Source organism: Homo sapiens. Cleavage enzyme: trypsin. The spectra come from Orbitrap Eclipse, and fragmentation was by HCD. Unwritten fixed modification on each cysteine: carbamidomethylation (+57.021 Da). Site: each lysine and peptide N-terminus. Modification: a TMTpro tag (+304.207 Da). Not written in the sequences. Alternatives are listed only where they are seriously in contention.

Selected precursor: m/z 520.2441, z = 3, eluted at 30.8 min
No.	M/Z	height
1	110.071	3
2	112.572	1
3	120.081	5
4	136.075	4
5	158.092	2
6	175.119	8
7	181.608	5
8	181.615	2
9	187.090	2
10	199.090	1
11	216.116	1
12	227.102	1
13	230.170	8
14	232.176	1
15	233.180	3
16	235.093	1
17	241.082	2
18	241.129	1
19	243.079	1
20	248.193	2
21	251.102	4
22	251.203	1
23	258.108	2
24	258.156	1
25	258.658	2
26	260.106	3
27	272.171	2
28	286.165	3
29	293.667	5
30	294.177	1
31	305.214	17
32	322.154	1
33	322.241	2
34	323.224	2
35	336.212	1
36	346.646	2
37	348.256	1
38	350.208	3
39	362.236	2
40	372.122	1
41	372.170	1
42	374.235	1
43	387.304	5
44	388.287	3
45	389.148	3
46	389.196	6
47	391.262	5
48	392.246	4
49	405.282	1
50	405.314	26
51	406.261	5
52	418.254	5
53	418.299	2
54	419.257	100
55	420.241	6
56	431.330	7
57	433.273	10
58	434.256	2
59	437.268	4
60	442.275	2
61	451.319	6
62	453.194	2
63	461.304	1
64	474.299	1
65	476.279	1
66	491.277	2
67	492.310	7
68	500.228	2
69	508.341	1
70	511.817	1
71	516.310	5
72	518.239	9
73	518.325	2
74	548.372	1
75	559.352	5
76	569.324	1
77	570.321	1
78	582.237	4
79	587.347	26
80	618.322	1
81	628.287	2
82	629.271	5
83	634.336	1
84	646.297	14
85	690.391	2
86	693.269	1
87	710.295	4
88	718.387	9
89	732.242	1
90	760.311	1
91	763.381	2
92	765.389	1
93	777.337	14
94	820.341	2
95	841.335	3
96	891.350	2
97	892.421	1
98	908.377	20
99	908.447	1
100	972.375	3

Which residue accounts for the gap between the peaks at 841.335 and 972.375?
The residue mass of methionine (M) is 131.040, which matches the gap of 131.040.

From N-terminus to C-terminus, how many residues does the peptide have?
It has 10 residues.

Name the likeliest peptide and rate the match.
- NPAMMQEMM(ox)R | 0.90
- NPAMMQEM(ox)MR | 0.10

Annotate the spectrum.
158.092 is y1-NH3, 175.119 is y1, 227.102 is y3++, 258.156 is y2-CH4SO, 305.214 is cleaved tag, 322.154 is y2, 346.646 is y5-H2O++, 389.148 is int MQE, 389.196 is y3-CH4SO, 391.262 is a1, 419.257 is b1, 453.194 is y3, 516.310 is b2, 518.239 is y4-CH4SO, 559.352 is a3, 570.321 is b3-NH3, 582.237 is y4, 587.347 is b3, 646.297 is y5-CH4SO, 690.391 is a4, 693.269 is y5-NH3, 710.295 is y5, 718.387 is b4, 777.337 is y6-CH4SO, 841.335 is y6, 908.377 is y7-CH4SO, 972.375 is y7

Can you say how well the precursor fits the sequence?
The m/z calculates to 520.2438, so the error is +0.5 ppm.

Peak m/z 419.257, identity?
The identity of the m/z 419.257 peak is b1: the first residue (N), charge 1+.

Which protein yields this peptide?
Ubiquilin-4 (UBQLN4, Q9NRR5), residues 254 to 263 (shared; other genes: 2).